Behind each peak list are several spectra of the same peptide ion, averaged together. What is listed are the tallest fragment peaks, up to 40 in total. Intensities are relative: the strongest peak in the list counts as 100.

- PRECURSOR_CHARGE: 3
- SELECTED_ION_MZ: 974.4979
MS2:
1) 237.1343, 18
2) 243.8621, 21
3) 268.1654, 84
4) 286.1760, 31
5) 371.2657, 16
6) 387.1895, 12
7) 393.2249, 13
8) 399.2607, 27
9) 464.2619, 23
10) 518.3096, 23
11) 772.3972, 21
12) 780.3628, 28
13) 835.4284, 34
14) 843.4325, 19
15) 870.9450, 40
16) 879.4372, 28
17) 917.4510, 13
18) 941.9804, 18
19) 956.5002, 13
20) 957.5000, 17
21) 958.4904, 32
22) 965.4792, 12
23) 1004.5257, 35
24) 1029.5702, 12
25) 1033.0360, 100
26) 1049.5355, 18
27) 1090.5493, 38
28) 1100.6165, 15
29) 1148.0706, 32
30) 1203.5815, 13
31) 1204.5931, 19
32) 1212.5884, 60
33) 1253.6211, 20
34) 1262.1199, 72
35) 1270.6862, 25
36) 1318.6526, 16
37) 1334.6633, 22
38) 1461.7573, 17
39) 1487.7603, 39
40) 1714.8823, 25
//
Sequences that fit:
1. ATLIVEDDGPGIAPENREHIFEPFVR	90%
Calculated mass: 2920.4719 Da; Cleavages seen: 10 of 25; Protein match: Sensor protein RstB (rstB, P18392); Protein's organism: Escherichia coli; Stretches of unproven order: A1-L3, P10-I12, P14-E22, P23-R26
Annotated peaks: 268.17 is b3-18 | 286.18 is b3 | 371.27 is a4 | 399.26 is b4 | 518.31 is y4 | 835.43 is y13^2 | 870.95 is y14^2 | 879.44 is y23^3 | 1004.53 is y17^2 | 1033.04 is y18^2 | 1090.55 is y19^2 | 1148.07 is y20^2 | 1203.58 is y21-18^2 | 1212.59 is y21^2 | 1262.12 is y22^2 | 1318.65 is y23^2

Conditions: The sample material stems from Escherichia coli. Fragment ions were generated by HCD.